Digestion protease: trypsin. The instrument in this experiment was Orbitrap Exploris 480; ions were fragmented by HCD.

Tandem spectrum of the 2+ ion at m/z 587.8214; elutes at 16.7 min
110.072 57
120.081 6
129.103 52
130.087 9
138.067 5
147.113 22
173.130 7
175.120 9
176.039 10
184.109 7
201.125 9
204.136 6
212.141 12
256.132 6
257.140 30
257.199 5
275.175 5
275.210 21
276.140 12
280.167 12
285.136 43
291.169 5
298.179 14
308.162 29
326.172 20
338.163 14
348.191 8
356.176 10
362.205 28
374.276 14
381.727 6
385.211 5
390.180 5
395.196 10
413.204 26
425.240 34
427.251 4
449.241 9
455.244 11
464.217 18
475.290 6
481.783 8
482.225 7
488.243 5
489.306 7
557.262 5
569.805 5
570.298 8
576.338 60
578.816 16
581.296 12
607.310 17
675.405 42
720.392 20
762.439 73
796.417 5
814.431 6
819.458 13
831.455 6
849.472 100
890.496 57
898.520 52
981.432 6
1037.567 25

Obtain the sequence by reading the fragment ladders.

Precursor record: m/z 587.8214 | charge 2+ | neutral mass 1173.628 Da.

y ions: C-terminus first, starting mass water plus a proton (19.018):
y1 147.113: +128.095 = K
y2 204.136: +57.023 = G
y3 291.169: +87.033 = S
y4 348.191: +57.022 = G
y5 449.241: +101.050 = T
y7 607.310: +158.069 = tentatively A + S, or G + T, order unknown
y8 720.392: +113.082 = L/I
y9 819.458: +99.066 = V
y10 890.496: +71.038 = A
y11 1037.567: +147.071 = F
Gap between the last y ion and the whole peptide (MH+): 137.07 = H

Take a proton (1.007) as the start and read the b series from the N-terminus:
b2 285.136: +284.129 = tentatively F + H, order unknown
b3 356.176: +71.040 = A
b4 455.244: +99.068 = V

What the steps support is HFAVL{158.069}TGSGK; they leave the rest open. L = Leu or Ile.

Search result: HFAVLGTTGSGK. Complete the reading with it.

158.069 = GT (calculated 158.069)
Peptide mass: 1173.614 Da (calculated).

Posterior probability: 99%
Annotation:
H immonium: 110.072
F immonium: 120.081
y1-H2O: 129.103
y1-NH3: 130.087
y1: 147.113
y2: 204.136
a2: 257.140
b2: 285.136
y3: 291.169
b3-H2O: 338.163
y4: 348.191
b3: 356.176
a4: 427.251
y5: 449.241
b4: 455.244
prec-H2O^2: 578.816
y7: 607.310
y8: 720.392
y9: 819.458
y10: 890.496
y11: 1037.567